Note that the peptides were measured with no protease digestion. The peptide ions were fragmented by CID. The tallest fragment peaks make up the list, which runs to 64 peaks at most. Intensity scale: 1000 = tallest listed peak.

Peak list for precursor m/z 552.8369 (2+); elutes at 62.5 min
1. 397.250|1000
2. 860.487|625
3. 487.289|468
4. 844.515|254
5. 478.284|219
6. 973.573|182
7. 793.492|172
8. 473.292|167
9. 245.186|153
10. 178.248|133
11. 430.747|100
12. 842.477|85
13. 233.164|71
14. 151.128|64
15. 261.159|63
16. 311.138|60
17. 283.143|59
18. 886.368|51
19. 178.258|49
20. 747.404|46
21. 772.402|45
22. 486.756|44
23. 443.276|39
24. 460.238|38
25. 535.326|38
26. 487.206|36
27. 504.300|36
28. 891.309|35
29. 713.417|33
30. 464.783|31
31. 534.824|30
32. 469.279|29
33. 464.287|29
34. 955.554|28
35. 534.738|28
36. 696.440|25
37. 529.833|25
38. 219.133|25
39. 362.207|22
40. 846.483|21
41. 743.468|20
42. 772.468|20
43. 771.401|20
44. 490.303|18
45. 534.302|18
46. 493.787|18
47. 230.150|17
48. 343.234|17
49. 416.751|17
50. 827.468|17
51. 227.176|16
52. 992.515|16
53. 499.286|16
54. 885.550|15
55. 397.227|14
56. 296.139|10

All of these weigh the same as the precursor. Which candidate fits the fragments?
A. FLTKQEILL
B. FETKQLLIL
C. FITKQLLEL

It's A: FLTKQEILL. Compare the matched b and y ions: 11 for A, 6 for B and 7 for C.

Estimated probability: 0.99
Annotation:
227.176: y2-H2O
230.150: int TK
233.164: a2
245.186: y2
261.159: b2
343.234: int LTK
362.207: b3
430.747: b7(2+)
478.284: b8-H2O(2+)
487.289: b8(2+)
490.303: b4
499.286: int KQEI
743.468: y6
747.404: b6
842.477: b7-H2O
844.515: y7
860.487: b7
955.554: b8-H2O
973.573: b8